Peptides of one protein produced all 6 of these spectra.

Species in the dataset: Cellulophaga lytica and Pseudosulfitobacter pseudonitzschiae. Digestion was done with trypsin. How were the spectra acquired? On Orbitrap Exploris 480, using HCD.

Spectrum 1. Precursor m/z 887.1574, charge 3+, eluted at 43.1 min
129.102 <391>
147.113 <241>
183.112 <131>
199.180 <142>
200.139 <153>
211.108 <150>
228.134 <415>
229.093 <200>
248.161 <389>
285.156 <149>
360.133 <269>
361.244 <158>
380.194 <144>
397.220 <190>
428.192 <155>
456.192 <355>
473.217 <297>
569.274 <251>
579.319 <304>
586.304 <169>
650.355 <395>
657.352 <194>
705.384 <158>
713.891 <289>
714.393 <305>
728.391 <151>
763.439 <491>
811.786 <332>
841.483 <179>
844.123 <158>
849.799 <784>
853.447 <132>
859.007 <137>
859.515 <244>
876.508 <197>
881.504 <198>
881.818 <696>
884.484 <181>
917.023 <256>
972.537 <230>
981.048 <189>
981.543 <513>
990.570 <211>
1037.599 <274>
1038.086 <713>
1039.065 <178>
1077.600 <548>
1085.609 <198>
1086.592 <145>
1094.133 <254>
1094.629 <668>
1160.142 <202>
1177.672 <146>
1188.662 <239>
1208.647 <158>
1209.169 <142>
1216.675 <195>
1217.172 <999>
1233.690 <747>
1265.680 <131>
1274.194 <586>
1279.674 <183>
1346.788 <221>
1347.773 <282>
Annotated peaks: 129.10 -> y1-H2O, 147.11 -> y1, 200.14 -> a2, 211.11 -> b2-NH3, 228.13 -> b2, 229.09 -> internal NGG, 248.16 -> y2, 285.16 -> b3, 360.13 -> internal NGGM, 361.24 -> y3, 456.19 -> b5-NH3, 473.22 -> b5, 569.27 -> b6-NH3, 579.32 -> y5, 586.30 -> b6, 650.36 -> y6, 657.35 -> b12++, 705.38 -> b13-NH3++, 713.89 -> b13++, 714.39 -> b13++ iso1, 763.44 -> y7, 859.01 -> y16++, 859.52 -> y16++ iso1, 981.05 -> y18++, 990.57 -> y9, 1037.60 -> y19++, 1077.60 -> y10, 1085.61 -> y20-NH3++, 1094.13 -> y20++, 1216.68 -> y23++, 1233.69 -> y12, 1346.79 -> y13
Peptide call: INGGMLLEDKNKIGVSNLLASMLTK, confident

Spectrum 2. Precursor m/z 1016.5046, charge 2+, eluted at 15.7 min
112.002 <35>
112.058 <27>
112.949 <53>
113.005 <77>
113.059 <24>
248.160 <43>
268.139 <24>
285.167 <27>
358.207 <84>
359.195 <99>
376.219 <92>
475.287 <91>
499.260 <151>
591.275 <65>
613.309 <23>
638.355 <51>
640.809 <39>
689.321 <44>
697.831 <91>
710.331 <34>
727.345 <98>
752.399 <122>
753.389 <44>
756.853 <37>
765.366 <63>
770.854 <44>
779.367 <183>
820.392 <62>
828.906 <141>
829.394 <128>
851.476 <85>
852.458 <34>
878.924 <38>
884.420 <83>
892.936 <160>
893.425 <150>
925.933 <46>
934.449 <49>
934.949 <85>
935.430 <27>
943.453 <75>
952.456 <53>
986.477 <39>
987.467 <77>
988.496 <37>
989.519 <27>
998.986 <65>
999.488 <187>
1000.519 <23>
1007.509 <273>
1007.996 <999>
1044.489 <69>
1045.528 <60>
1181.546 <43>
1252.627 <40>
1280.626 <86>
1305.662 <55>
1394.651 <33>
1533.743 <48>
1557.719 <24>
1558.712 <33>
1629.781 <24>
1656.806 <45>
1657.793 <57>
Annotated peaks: 248.16 -> y2, 268.14 -> b2-NH3, 285.17 -> b2, 358.21 -> y3-H2O, 359.20 -> y3-NH3, 376.22 -> y3, 475.29 -> y4, 499.26 -> b4, 591.28 -> b10++, 613.31 -> b5, 638.36 -> y5, 640.81 -> b11++, 689.32 -> b12-NH3++, 697.83 -> b12++, 710.33 -> b6-NH3, 727.35 -> b6, 752.40 -> y6, 770.85 -> b13-NH3++, 779.37 -> b13++, 820.39 -> b14-NH3++, 828.91 -> b14++, 851.48 -> y7, 884.42 -> b15-NH3++, 892.94 -> b15++, 934.45 -> b16-H2O++, 934.95 -> b16-NH3++, 943.45 -> b16++, 952.46 -> y16++, 987.47 -> b8, 1007.51 -> precursor-H2O++, 1008.00 -> precursor-NH3++, 1044.49 -> b9, 1045.53 -> y9, 1181.55 -> b10, 1252.63 -> a11, 1280.63 -> b11, 1305.66 -> y11, 1394.65 -> b12, 1533.74 -> y13, 1557.72 -> b13, 1558.71 -> b13 iso1, 1656.81 -> b14
Peptide call: QRVDNNPYGHVNYVQTK, confident

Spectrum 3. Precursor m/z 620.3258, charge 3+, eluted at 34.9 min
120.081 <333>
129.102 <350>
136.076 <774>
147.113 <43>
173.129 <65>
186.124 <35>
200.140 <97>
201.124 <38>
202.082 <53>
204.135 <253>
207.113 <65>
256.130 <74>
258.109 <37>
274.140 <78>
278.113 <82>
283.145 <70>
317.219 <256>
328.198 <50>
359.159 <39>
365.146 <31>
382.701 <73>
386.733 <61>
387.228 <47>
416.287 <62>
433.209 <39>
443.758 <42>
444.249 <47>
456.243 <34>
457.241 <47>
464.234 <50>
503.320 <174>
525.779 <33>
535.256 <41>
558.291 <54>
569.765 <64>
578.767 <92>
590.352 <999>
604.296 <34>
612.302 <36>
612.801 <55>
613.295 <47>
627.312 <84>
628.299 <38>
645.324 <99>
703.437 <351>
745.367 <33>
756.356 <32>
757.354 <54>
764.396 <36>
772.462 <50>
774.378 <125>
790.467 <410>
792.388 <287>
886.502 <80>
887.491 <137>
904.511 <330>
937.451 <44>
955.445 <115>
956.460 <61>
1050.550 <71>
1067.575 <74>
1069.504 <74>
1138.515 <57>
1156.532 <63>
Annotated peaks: 120.08 -> Imm-F, 129.10 -> y1-H2O, 136.08 -> Imm-Y, 147.11 -> y1, 173.13 -> internal SL-CO, 186.12 -> y2-H2O, 200.14 -> b2, 201.12 -> internal SL, 202.08 -> internal NS, 204.14 -> y2, 256.13 -> internal SSV-H2O, 258.11 -> internal QE, 274.14 -> internal SSV, 278.11 -> internal YN, 317.22 -> y3, 328.20 -> b3, 359.16 -> internal QET, 365.15 -> internal YNS, 386.73 -> y8-H2O++, 387.23 -> y8-NH3++, 416.29 -> y4, 443.76 -> y9-H2O++, 444.25 -> y9-NH3++, 457.24 -> b4, 503.32 -> y5, 525.78 -> y10-NH3++, 535.26 -> b9++, 558.29 -> b5, 569.77 -> b10-H2O++, 578.77 -> b10++, 590.35 -> y6, 627.31 -> b6-H2O, 628.30 -> b6-NH3, 645.32 -> b6, 703.44 -> y7, 764.40 -> a7, 772.46 -> y8-H2O, 774.38 -> b7-H2O, 790.47 -> y8, 792.39 -> b7, 886.50 -> y9-H2O, 887.49 -> y9-NH3, 904.51 -> y9, 937.45 -> b8-H2O, 955.45 -> b8, 1050.55 -> y10-NH3, 1067.58 -> y10, 1069.50 -> b9, 1138.52 -> b10-H2O, 1156.53 -> b10
Peptide call: AKQETSFYNSLSSVLGK, confident

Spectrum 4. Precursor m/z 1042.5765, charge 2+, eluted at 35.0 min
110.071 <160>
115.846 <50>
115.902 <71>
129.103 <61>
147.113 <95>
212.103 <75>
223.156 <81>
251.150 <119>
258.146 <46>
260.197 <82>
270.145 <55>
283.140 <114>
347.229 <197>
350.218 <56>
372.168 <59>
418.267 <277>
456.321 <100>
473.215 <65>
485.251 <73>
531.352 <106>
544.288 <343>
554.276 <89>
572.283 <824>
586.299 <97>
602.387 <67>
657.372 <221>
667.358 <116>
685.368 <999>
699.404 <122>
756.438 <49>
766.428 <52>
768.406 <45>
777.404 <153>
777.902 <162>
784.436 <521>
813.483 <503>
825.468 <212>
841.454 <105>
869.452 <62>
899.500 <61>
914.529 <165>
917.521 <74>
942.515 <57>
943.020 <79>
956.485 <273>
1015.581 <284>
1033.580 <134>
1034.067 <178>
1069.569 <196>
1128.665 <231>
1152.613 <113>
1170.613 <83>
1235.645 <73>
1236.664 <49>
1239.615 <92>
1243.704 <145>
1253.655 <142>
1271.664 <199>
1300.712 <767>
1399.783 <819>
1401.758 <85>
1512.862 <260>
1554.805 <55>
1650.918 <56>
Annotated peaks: 110.07 -> Imm-H, 129.10 -> y1-H2O, 147.11 -> y1, 212.10 -> internal PN, 223.16 -> internal HI-CO, 251.15 -> internal HI, 260.20 -> y2, 270.15 -> b3-H2O, 283.14 -> internal PNA, 347.23 -> y3, 350.22 -> internal HIV, 372.17 -> internal SFH, 418.27 -> y4, 473.22 -> internal TSFH, 485.25 -> internal SFHI, 531.35 -> y5, 544.29 -> a5, 554.28 -> b5-H2O, 572.28 -> b5, 602.39 -> y6, 657.37 -> a6, 667.36 -> b6-H2O, 685.37 -> b6, 699.40 -> y7-NH3, 756.44 -> a7, 766.43 -> b7-H2O, 777.40 -> b15++, 777.90 -> b15++ iso1, 784.44 -> b7, 813.48 -> y8, 825.47 -> y16++, 841.45 -> b8, 914.53 -> y9, 942.52 -> y18++, 943.02 -> y18++ iso1, 956.49 -> b9, 1015.58 -> y10, 1034.07 -> precursor-NH3++, 1069.57 -> b10, 1128.67 -> y11, 1152.61 -> b11-H2O, 1170.61 -> b11, 1253.66 -> b12-H2O, 1271.66 -> b12, 1300.71 -> y13, 1399.78 -> y14, 1512.86 -> y15
Peptide call: VTSFHIVGDITTPNAIASLK, confident

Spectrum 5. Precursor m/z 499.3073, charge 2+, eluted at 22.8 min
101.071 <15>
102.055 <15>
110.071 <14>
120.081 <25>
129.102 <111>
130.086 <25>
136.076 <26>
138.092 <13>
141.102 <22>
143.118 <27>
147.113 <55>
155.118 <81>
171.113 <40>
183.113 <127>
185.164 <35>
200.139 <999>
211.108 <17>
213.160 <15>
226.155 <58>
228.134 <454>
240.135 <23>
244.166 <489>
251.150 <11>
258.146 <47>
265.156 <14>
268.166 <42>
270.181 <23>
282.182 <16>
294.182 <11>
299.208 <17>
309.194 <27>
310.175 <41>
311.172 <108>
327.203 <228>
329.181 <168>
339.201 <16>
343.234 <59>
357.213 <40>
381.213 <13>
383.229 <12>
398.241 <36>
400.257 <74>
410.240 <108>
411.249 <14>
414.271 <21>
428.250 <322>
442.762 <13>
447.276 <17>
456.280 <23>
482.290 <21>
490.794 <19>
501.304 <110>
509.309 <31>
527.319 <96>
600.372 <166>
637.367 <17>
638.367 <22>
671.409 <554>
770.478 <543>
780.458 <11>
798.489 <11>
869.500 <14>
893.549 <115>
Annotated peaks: 129.10 -> y1-H2O, 130.09 -> y1-NH3, 143.12 -> internal VA-CO, 147.11 -> y1, 171.11 -> internal VA, 185.16 -> internal LV-CO, 200.14 -> a2, 211.11 -> b2-NH3, 213.16 -> internal LV, 226.16 -> y2-H2O, 228.13 -> b2, 240.14 -> internal AVS-H2O, 244.17 -> y2, 258.15 -> internal AVS, 268.17 -> internal AVP, 270.18 -> internal VAV, 299.21 -> a3, 309.19 -> b3-H2O, 310.18 -> b3-NH3, 327.20 -> b3, 329.18 -> internal AVSA, 343.23 -> y3, 357.21 -> internal VAVS, 381.21 -> b4-NH3, 398.24 -> b4, 414.27 -> y4, 490.79 -> precursor-NH3++, 501.30 -> y5, 600.37 -> y6, 637.37 -> b7-H2O, 671.41 -> y7, 770.48 -> y8
Peptide call: NLVAVSAVPK, confident

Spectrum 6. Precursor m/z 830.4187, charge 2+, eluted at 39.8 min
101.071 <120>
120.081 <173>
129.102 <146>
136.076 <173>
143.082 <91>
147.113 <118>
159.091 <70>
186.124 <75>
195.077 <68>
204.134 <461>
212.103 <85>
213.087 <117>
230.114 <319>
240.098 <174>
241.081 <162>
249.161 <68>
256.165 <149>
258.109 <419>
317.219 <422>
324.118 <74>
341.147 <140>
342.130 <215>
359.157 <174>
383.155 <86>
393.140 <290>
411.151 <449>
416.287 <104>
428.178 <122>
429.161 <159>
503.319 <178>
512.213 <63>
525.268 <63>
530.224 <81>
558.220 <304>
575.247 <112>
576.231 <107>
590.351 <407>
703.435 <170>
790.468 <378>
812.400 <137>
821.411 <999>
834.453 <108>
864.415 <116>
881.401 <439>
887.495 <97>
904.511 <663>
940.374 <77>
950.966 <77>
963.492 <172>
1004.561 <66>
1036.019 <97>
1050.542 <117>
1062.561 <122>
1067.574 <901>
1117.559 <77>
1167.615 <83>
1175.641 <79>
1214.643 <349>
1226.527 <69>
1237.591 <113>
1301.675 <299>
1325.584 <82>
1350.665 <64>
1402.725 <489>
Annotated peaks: 101.07 -> a1, 120.08 -> Imm-F, 129.10 -> y1-H2O, 136.08 -> Imm-Y, 147.11 -> y1, 186.12 -> y2-H2O, 204.13 -> y2, 230.11 -> a2, 240.10 -> b2-H2O, 241.08 -> b2-NH3, 258.11 -> b2, 317.22 -> y3, 341.15 -> b3-H2O, 342.13 -> b3-NH3, 359.16 -> b3, 416.29 -> y4, 428.18 -> b4-H2O, 429.16 -> b4-NH3, 503.32 -> y5, 512.21 -> internal SFYN, 575.25 -> b5-H2O, 576.23 -> b5-NH3, 590.35 -> y6, 703.44 -> y7, 790.47 -> y8, 821.41 -> precursor-H2O++, 904.51 -> y9, 940.37 -> b8-NH3, 1050.54 -> y10-NH3, 1067.57 -> y10, 1214.64 -> y11, 1226.53 -> b11-H2O, 1301.68 -> y12, 1402.73 -> y13
Peptide call: QETSFYNSLSSVLGK, confident

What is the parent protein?
Peptidase M16 domain protein (Celly_2535, F0RIK8, Cellulophaga lytica).

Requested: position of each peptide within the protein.
QRVDNNPYGHVNYVQTK (169-185), AKQETSFYNSLSSVLGK (384-400), QETSFYNSLSSVLGK (386-400), NLVAVSAVPK (444-453), INGGMLLEDKNKIGVSNLLASMLTK (543-567), VTSFHIVGDITTPNAIASLK (697-716).

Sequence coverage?
Coverage by residue: 89 of 950 (9%).